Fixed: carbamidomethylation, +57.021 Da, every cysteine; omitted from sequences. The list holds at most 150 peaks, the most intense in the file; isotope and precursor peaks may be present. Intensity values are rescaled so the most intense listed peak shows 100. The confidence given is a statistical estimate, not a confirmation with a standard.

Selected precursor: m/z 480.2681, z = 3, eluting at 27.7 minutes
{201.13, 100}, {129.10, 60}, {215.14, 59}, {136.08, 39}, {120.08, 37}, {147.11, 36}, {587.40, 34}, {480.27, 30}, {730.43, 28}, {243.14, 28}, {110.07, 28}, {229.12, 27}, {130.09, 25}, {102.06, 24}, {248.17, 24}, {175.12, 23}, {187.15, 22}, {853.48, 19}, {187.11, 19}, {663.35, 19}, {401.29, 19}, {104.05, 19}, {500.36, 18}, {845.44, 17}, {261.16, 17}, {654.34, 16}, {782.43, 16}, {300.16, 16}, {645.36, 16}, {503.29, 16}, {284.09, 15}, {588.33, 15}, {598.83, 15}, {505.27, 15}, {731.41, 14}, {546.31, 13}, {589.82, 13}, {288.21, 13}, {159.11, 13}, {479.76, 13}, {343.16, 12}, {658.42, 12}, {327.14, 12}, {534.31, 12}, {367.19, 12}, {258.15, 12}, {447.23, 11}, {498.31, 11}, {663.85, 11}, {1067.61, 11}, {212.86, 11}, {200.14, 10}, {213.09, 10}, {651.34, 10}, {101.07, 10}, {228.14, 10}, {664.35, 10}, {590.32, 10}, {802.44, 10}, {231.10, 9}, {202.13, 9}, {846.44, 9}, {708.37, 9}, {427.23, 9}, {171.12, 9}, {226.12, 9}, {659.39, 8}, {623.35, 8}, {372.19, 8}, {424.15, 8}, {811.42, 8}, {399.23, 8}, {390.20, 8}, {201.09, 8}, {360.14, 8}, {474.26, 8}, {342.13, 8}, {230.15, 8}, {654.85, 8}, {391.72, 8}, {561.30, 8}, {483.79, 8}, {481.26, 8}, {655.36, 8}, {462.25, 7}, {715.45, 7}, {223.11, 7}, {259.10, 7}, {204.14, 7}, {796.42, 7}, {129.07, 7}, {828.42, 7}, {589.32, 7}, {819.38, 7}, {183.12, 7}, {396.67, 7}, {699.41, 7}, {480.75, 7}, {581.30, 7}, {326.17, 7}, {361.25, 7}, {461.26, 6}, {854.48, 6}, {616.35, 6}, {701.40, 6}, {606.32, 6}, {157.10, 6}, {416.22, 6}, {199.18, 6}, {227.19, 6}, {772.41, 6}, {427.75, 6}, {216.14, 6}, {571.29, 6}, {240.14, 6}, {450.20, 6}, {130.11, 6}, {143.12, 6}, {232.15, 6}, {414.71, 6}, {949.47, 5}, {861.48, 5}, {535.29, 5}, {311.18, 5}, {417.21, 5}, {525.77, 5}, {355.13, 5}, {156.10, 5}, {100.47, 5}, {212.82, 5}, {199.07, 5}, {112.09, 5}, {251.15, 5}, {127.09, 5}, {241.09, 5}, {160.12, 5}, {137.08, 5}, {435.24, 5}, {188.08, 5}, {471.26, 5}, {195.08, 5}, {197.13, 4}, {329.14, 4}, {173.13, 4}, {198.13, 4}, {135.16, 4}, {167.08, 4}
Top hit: IEETLAHFHLTK (confidence 99%)
Modifications: none
Molecular formula: C66H103N17O19
Theoretical neutral mass: 1437.7616 Da
Precursor error: +14.5 ppm
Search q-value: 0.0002
From protein: Hexokinase-1 (HK1, P19367)
Protein positions: 470-481
Observed mass: 1437.782 Da
Termini: one end was not made by the enzyme
Order taken from the database: none
Peak assignments:
102.06	immonium E
110.07	immonium H
120.08	immonium F
129.10	y1-H2O
130.09	y1-NH3
130.11	y1-H2O isotope
147.11	y1
215.14	a2
216.14	a2 isotope
230.15	y2-H2O
243.14	b2
248.17	y2
342.13	int EET-H2O
360.14	int EET
361.25	y3
391.72	y6(2+)
427.23	y7(2+)
474.26	precursor-H2O(3+)
480.27	precursor(3+)
483.79	y8(2+)
498.31	y4
534.31	y9(2+)
535.29	int HFHL
589.82	y10-H2O(2+)
590.32	y10-H2O(2+) isotope
598.83	y10(2+)
645.36	y5
654.34	y11-H2O(2+)
654.85	y11-NH3(2+)
655.36	y11-NH3(2+) isotope
663.35	y11(2+)
663.85	y11(2+) isotope
782.43	y6
853.48	y7
854.48	y7 isotope
1067.61	y9

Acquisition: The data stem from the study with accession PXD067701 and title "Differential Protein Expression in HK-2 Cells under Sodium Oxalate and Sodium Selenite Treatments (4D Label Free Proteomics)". Source species: Homo sapiens. The sample: strain: HK-2; material: cells. Proteins were subjected to digestion with trypsin. Setup: Q Exactive, HCD.